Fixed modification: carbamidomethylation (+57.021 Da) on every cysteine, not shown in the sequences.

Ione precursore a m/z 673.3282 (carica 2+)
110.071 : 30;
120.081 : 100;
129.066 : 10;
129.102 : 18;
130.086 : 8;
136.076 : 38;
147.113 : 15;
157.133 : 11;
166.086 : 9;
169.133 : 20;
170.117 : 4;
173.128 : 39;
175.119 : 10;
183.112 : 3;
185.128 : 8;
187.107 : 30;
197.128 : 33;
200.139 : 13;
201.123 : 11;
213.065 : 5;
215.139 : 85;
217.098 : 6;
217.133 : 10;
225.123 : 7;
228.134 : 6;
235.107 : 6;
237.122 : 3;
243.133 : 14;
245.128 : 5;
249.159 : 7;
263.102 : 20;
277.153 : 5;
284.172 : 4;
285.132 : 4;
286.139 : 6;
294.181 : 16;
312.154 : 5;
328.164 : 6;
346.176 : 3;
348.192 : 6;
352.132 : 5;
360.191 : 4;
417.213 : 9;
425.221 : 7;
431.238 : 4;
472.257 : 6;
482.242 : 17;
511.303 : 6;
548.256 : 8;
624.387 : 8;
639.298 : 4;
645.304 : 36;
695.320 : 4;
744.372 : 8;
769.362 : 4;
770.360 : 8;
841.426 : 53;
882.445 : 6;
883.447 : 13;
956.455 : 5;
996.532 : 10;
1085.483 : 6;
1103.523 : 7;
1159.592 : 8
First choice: EIFDPVYGMFK
Confidence: 0.99
Mods: none; Molecular formula: C65H92N12O17S; Calculated mass: 1344.6424 Da; Intensity explained: 63%; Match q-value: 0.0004; Neutral mass: 1344.642 Da; Order not fixed by the main ion series: E1-I2
Peaks accounted for:
immonium F	120.08
a2	215.14
y7	841.43
immonium Y	136.08
y5	645.30
internal-PV	197.13
internal-PV-CO	169.13
internal-FD	263.10
y1-H2O	129.10
y4	482.24
y2	294.18
y1	147.11
b2	243.13
internal-PVYG	417.21
internal-PVYGM	548.26
y6	744.37
y1-NH3	130.09
y9	1103.52
y3	425.22
b2-H2O	225.12
internal-FD-CO	235.11
internal-YGM	352.13
y8	956.46
internal-DPV	312.15
y2-NH3	277.15
internal-PVY	360.19
internal-PVYGMF	695.32

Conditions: Species listed for the study: Spodoptera frugiperda and Trichoplusia ni. Sample conditions: strain: Sf21; material: cells; extract: tryptic peptides, high pH reversed-phase prefractionated; method: MaxQuant Andromeda peak list, HCD FTMS. Digested with trypsin. Multiply charged fragments may be listed at their singly charged m/z, since the data were charge-deconvoluted.